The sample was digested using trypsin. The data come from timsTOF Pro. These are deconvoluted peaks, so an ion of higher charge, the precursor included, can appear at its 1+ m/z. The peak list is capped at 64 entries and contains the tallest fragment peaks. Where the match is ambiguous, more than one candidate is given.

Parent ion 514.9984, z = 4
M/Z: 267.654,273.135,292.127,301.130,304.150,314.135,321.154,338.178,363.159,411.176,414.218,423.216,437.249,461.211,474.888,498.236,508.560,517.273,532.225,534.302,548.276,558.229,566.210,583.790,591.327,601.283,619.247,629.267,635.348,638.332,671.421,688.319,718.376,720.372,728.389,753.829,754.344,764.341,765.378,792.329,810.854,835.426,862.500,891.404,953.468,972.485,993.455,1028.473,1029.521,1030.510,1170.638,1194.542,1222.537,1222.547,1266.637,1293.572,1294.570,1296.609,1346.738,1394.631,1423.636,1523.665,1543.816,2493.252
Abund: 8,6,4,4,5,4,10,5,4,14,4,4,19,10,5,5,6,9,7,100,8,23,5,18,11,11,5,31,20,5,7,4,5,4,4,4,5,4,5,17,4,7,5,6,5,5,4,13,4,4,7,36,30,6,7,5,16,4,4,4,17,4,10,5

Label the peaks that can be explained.
y4++ at 267.654, a2 at 273.135, YQ internal at 292.127, b2 at 301.130, y2-NH3 at 321.154, y2 at 338.178, b3-H2O at 411.176, y3 at 437.249, b13+++ at 508.560, y4-NH3 at 517.273, y4 at 534.302, b4 at 558.229, y10++ at 583.790, b5 at 629.267, y5 at 635.348, b13-NH3++ at 753.829, b6 at 792.329, b14++ at 810.854, y7 at 835.426, b7 at 891.404, y8 at 972.485, b8 at 1028.473, y9 at 1029.521, a10 at 1194.542, b10 at 1222.537, b11 at 1293.572, b13 at 1523.665

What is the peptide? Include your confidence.
HYQEAYVHGHAETPVYR
Certainty: 99%

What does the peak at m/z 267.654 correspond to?
m/z: 267.654 | Ion: y4++ | Description: the last 4 residues (PVYR), charge 2+

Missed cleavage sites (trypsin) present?
No, none.